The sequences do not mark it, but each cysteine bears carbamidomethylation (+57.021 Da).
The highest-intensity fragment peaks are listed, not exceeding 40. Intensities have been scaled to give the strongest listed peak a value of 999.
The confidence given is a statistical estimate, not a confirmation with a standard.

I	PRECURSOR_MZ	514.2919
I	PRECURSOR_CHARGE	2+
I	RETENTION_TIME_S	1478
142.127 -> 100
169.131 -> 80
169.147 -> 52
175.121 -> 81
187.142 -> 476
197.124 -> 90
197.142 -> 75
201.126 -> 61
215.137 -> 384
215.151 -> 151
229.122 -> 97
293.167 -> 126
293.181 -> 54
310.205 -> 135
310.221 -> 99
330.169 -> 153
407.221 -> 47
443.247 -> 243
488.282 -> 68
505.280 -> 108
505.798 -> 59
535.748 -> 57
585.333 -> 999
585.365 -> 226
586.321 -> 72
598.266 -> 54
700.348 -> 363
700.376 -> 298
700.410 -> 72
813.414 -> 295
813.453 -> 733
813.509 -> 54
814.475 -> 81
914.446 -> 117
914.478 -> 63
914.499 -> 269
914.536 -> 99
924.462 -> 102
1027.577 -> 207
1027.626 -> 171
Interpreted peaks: y1 +R (175.12); y4 +ELA (488.28); y5 +P (585.33); y5^2 (293.17); y6 +D (700.38); y7 +L (813.45); y7^2 (407.22); y8 +T (914.50); b2 +LT (215.14); b4 +LD (443.25); y2-NH3 (229.12); b2-H2O (197.12); b3-H2O (310.21); a2 (187.14); prec-H2O^2 (505.28); prec-NH3^2 (505.80); prec (1027.58); int TLD (330.17)
Possible sequences:
1) LTLDPELAR, probability 99%
Modifications: none
Formula: C45H78N12O15
Monoisotopic mass: 1026.5710 Da
Error: -1.7 ppm
Share of listed intensity explained: 65%
Cleavages seen: 6 of 8
Measured neutral mass: 1026.569 Da
Stretches of unproven order: E6-A8

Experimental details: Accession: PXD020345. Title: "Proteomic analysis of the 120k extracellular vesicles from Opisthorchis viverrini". This one is from Opisthorchis viverrini. Conditions of this sample: material: 120k extracellular vesicles from adult worm excretory/secretory products; medium: RPMI 1640 with 1% glucose; extract: intravesicular cargo proteins (sonication release); fraction: gel slice 5. The proteins had been digested by trypsin. Mass spectrometer used: TripleTOF 6600.